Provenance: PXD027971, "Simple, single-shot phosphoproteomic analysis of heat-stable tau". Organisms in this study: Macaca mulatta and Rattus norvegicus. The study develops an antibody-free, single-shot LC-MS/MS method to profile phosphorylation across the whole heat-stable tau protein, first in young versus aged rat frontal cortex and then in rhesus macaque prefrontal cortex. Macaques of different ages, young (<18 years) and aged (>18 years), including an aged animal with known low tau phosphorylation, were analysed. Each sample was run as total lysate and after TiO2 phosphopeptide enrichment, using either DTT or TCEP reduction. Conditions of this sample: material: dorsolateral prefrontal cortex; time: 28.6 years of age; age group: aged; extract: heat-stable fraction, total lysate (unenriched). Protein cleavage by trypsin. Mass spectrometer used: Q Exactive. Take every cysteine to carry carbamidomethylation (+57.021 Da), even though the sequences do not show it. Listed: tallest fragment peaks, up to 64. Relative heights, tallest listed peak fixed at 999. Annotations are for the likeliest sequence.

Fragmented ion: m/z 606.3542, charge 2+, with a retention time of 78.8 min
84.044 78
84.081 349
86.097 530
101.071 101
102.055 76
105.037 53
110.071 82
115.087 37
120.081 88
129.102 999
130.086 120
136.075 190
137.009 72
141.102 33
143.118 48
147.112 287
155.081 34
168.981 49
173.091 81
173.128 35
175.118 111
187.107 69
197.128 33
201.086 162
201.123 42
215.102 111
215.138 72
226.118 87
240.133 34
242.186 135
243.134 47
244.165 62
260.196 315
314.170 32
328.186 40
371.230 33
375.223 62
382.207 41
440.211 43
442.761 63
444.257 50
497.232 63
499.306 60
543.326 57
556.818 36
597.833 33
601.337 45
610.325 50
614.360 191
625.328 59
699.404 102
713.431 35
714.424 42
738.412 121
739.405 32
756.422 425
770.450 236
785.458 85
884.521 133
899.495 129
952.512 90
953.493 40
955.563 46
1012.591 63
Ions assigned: 84.044 [immonium Q-NH3], 84.081 [immonium K-NH3], 86.097 [immonium L/I], 101.071 [immonium Q], 129.102 [y1-H2O], 130.086 [y1-NH3], 147.112 [y1], 187.107 [a2], 215.102 [b2], 242.186 [y2-H2O], 260.196 [y2], 328.186 [b3], 375.223 [y3], 382.207 [int GPQV], 440.211 [int PQVD], 442.761 [y8^2+], 499.306 [y9^2+], 556.818 [y10^2+], 597.833 [prec-NH3^2+], 699.404 [y6], 738.412 [b7], 756.422 [y7], 884.521 [y8], 952.512 [b9]
Proposed peptide: VDLKGPQVDIK (99%)
Intensity explained: 61%
Backbone bonds with an ion: 9 of 10
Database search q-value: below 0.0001
Source protein: AHNAK nucleoprotein 2 (AHNAK2, A0A5F7ZVU6)
Protein's organism: Macaca mulatta